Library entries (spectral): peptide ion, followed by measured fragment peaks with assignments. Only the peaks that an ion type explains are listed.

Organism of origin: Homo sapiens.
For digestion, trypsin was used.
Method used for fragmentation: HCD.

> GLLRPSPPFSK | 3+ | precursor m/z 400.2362
- 84.081|28 <imm(K-NH3)>
- 86.097|100 <imm(L/I)>
- 101.108|2 <imm(K)>
- 112.087|3 <imm(R-NH3)>
- 120.081|15 <imm(F)>
- 129.102|30 <y1-H2O>
- 130.086|17 <y1-NH3>
- 130.104|2 <y1-H2O isotope>
- 143.118|75 <a2>
- 147.113|25 <y1>
- 157.096|3 <int. PS-CO>
- 167.081|1 <int. PS-H2O>
- 171.113|11 <b2>
- 185.090|3 <int. PS>
- 216.135|7 <y2-H2O>
- 234.145|21 <y2>
- 245.129|4 <int. PF>
- 270.193|6 <int. LR>
- 332.161|3 <int. PFS>
- 381.213|4 <y3>
- 440.298|4 <b4>
- 454.278|9 <int. LRPS>
- 478.266|13 <y4>
- 505.792|1 <y9-H2O++>
- 514.799|16 <y9++>
- 575.319|10 <y5>
- 596.391|4 <a6>
- 606.372|5 <b6-H2O>
- 624.385|9 <b6>
- 759.406|4 <y7>
Match confidence: secure

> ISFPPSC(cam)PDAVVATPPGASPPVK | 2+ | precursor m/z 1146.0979
- 169.133|2 <int. PV-CO>
- 183.112|3 <b2-H2O>
- 185.092|2 <int. PS>
- 195.113|2 <int. PP>
- 197.129|2 <int. PV>
- 201.123|8 <b2>
- 213.087|2 <int. PD>
- 217.134|6 <int. FP-CO>
- 245.128|3 <int. FP>
- 264.134|2 <int. PPS-H2O>
- 270.144|2 <int. ATP>
- 282.144|12 <int. PPS>
- 294.180|3 <int. PPV>
- 330.182|8 <b3-H2O>
- 332.162|2 <int. SFP>
- 343.236|2 <y3>
- 410.200|7 <int. PPGAS>
- 427.234|2 <b4-H2O>
- 440.287|53 <y4>
- 442.175|15 <int. PPSC(cam)>
- 445.241|2 <b4>
- 527.325|14 <y5>
- 611.320|2 <b6-H2O>
- 655.369|3 <y7>
- 703.378|2 <y15++>
- 752.433|3 <y8>
- 761.360|6 <a7>
- 771.341|11 <b7-H2O>
- 789.356|13 <b7>
- 831.467|3 <y9-H2O>
- 849.483|100 <y9>
- 950.527|17 <y10>
- 972.500|29 <y20++>
- 1021.567|17 <y11>
- 1120.635|23 <y12>
- 1219.692|8 <y13>
- 1290.723|7 <y14>
- 1502.824|28 <y16>
- 1662.833|3 <y17>
- 1846.912|9 <y19>
Match confidence: secure

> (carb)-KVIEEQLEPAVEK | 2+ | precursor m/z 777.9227
- 129.102|96 <y1-H2O>
- 130.086|15 <y1-NH3>
- 147.113|23 <y1>
- 172.108|16 <b1>
- 243.182|10 <a2>
- 253.166|20 <b2-H2O>
- 254.148|14 <b2-NH3>
- 258.144|28 <y2-H2O>
- 268.165|13 <int. PAV>
- 271.176|32 <b2>
- 276.155|25 <y2>
- 353.182|3 <int. EQL-H2O>
- 356.265|5 <a3>
- 367.235|7 <b3-NH3>
- 369.142|9 <int. EEQ-H2O>
- 371.194|5 <int. EQL>
- 375.224|15 <y3>
- 384.260|12 <b3>
- 387.150|8 <int. EEQ>
- 397.208|20 <int. EPAV>
- 500.237|8 <int. IEEQ>
- 525.301|7 <y5-H2O>
- 543.314|100 <y5>
- 654.345|11 <y6-H2O>
- 672.356|13 <y6>
- 785.440|11 <y7>
- 896.467|13 <y8-NH3>
- 995.501|6 <b8-NH3>
- 1012.525|5 <b8>
- 1042.540|13 <y9>
- 1171.583|18 <y10>
- 1284.665|12 <y11>
Match confidence: secure

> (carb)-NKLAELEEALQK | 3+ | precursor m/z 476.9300
- 101.072|18 <imm(Q)>
- 102.055|100 <imm(E)>
- 129.102|62 <y1-H2O>
- 130.086|20 <y1-NH3>
- 147.113|31 <y1>
- 158.055|7 <b1>
- 257.160|35 <y2-H2O>
- 258.144|69 <y2-NH3>
- 268.139|3 <b2-H2O>
- 269.123|25 <b2-NH3>
- 275.171|38 <y2>
- 286.151|19 <b2>
- 296.160|10 <int. LAE-H2O>
- 312.119|12 <int. EEA-H2O>
- 313.188|12 <int. ALQ>
- 314.170|20 <int. LAE>
- 330.130|15 <int. EEA>
- 372.175|6 <int. ELE>
- 381.224|16 <b3-H2O>
- 382.204|12 <b3-NH3>
- 388.254|29 <y3>
- 399.234|13 <b3>
- 442.270|17 <y4-NH3>
- 443.216|9 <int. AELE>
- 453.245|16 <b4-NH3>
- 459.292|43 <y4>
- 470.272|19 <b4>
- 570.320|14 <y5-H2O>
- 581.302|3 <b5-H2O>
- 582.289|17 <b5-NH3>
- 588.335|53 <y5>
- 599.314|17 <b5>
- 695.368|7 <b6-NH3>
- 699.368|22 <y6-H2O>
- 717.376|39 <y6>
- 830.454|6 <y7>
Match confidence: secure